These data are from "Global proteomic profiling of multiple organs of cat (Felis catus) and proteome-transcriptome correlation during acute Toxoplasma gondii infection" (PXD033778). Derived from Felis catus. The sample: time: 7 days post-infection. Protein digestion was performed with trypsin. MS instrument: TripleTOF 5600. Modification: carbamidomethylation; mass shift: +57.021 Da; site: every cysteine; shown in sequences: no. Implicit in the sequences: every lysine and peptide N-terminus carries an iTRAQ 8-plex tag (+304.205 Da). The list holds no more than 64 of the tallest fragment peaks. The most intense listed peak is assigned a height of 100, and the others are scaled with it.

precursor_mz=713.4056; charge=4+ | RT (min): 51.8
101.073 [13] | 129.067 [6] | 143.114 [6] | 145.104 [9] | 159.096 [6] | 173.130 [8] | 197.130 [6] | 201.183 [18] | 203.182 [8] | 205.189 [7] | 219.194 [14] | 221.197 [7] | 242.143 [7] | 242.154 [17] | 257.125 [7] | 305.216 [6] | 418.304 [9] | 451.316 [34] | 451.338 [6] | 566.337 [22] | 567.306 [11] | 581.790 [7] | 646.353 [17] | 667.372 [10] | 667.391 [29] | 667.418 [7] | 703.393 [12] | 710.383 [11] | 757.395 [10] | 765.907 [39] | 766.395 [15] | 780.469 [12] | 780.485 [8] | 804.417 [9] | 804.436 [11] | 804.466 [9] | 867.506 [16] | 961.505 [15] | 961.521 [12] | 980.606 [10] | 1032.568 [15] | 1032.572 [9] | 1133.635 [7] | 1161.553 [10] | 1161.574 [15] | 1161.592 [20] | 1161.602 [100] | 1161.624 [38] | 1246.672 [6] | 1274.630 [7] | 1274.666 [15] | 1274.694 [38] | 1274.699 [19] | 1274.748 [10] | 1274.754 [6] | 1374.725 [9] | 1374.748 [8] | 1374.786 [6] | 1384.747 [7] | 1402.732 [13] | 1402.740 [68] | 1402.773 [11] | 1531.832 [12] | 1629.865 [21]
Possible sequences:
- LREEEAELQQVLQLSLTDK	99%
Modified residues: only the fixed ones
Elemental formula: C110[13C]14H212N32[15N]2O41
Backbone bonds with an ion: 14 of 18
Protein: Ankyrin repeat domain-containing protein (ANKRD13A, A0ABI7ZR97)
Residues: 572-590
Observed mass: 2849.593 Da
Order not shown by the fragments: R2-E5, L12-Q13
Peak identities: b7 at 1161.602 | b9 at 1402.740 | b10++ at 765.907 | b8 at 1274.694 | y1 at 451.316 | y3 at 667.391 | y2 at 566.337 | b11 at 1629.865 | y5 at 867.506 | b6 at 1032.568 | b5 at 961.521 | y4 at 780.469 | b10-NH3++ at 757.395 | y6 at 980.606 | b1 at 418.304 | a9 at 1374.748 | b9-H2O at 1384.747 | internal QQ at 257.125